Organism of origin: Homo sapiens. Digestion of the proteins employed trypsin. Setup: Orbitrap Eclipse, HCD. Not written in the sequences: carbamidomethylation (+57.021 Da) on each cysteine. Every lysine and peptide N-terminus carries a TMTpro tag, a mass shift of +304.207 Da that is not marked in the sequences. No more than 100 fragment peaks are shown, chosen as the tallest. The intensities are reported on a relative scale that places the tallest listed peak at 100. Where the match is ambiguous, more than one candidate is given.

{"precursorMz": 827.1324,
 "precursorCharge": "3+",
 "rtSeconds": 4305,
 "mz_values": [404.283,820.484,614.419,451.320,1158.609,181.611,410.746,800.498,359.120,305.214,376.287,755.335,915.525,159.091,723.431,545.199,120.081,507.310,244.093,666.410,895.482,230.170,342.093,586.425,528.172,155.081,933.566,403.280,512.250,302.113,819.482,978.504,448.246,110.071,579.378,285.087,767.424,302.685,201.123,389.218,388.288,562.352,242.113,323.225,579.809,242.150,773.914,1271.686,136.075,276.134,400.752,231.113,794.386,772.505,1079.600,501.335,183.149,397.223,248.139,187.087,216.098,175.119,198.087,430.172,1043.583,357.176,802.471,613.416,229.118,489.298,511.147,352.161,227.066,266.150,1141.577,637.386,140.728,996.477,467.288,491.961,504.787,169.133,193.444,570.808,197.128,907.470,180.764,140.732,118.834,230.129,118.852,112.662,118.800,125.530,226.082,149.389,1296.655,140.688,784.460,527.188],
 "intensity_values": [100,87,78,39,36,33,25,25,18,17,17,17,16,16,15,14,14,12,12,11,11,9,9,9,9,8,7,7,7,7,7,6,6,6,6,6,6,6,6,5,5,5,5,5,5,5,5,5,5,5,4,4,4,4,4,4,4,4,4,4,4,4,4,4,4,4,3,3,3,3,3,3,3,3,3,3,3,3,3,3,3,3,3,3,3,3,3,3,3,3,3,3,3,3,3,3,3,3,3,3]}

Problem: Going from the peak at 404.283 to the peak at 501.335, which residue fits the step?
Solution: Spacing 97.052 -> proline (P), residue mass 97.053.

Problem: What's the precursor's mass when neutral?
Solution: Neutral mass = 3 × (m/z − 1.00728) = 2478.375 Da.

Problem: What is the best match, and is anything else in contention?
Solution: VPIWDQDIQFLPGSQK
Estimated confidence: confident, 99%

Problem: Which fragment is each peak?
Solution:
ion	m/z
b1	404.283
y5	820.484
b3	614.419
y1	451.320
b7	1158.609
y5(2+)	410.746
b4	800.498
DQD internal	359.120
tag ion	305.214
a1	376.287
PIWDQD internal	755.335
b5	915.525
imm. W	159.091
y4	723.431
WDQD internal	545.199
imm. F	120.081
DQ internal	244.093
y3	666.410
a3	586.425
PG internal	155.081
y6	933.566
PIWD internal	512.250
WD internal	302.113
y2	579.378
DI-CO internal	201.123
IQF internal	389.218
y2-NH3	562.352
PGS internal	242.113
IQ internal	242.150
b8	1271.686
QF internal	276.134
a4	772.505
b2	501.335
PIW internal	397.223
QF-CO internal	248.139
SQ internal	216.098
SQ-H2O internal	198.087
WDQ internal	430.172
b6	1043.583
QDI internal	357.176
y5-H2O	802.471
DI internal	229.118
b7-NH3	1141.577
y6(2+)	467.288

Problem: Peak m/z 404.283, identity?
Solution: It is b1 at m/z 404.283: the first residue (V), charge 1+.

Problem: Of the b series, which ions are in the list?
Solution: b1, b2, b3, b4, b5, b6, b7 and b8.